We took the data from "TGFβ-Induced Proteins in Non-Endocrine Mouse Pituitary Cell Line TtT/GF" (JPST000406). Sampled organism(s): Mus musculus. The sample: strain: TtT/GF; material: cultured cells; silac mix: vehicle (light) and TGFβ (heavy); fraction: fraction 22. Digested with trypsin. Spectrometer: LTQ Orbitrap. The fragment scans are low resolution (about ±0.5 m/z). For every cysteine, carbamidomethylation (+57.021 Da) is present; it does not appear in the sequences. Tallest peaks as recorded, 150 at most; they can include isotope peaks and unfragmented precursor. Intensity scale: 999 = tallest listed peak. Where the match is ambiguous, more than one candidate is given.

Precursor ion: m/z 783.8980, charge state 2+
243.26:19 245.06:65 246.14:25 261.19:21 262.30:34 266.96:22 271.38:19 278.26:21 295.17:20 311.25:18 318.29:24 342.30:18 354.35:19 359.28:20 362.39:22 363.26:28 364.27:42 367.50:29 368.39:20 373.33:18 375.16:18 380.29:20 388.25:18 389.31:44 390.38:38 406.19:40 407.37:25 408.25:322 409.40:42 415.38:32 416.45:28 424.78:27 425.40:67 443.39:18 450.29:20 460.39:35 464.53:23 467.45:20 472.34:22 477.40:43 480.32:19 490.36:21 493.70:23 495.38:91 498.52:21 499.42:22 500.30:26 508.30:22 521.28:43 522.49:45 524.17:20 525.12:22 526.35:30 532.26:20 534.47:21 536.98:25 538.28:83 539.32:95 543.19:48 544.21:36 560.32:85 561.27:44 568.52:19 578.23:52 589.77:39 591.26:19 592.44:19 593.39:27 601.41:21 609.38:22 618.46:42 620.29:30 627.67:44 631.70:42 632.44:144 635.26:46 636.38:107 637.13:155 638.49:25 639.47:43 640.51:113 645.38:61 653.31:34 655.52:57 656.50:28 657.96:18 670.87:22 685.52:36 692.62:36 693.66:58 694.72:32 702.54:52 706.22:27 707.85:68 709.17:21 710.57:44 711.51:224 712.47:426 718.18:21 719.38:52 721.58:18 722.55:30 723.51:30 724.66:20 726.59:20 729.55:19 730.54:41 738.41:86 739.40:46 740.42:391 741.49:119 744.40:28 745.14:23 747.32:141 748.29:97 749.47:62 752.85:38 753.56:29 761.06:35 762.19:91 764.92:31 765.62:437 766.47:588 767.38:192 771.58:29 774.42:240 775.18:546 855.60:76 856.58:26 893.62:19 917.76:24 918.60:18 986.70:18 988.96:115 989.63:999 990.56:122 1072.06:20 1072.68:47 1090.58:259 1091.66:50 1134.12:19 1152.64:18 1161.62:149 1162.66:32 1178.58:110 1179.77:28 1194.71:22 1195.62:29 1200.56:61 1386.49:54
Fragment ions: 495.38 [y3], 632.44 [y4], 989.63 [y7], 1090.58 [y8], 1161.62 [y9], 278.26 [b2], 406.19 [b3], 578.23 [b5], 1200.56 [b10], 636.38 [y10-H2O++], 261.19 [b2-NH3], 389.31 [b3-NH3], 560.32 [b5-H2O], 775.18 [precursor-H2O++], 990.56 [y7 iso1], 1091.66 [y8 iso1], 1162.66 [y9 iso1]
Peptide call: YNQATPIFHQWR(+6)
Estimated confidence: 0.99
Molecular formula: C67[13C]6H101N21O18
Theoretical neutral mass: 1565.7835 Da
Precursor mass error: -1.3 ppm
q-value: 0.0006
Taxon: Mus musculus
Neutral mass: 1565.781 Da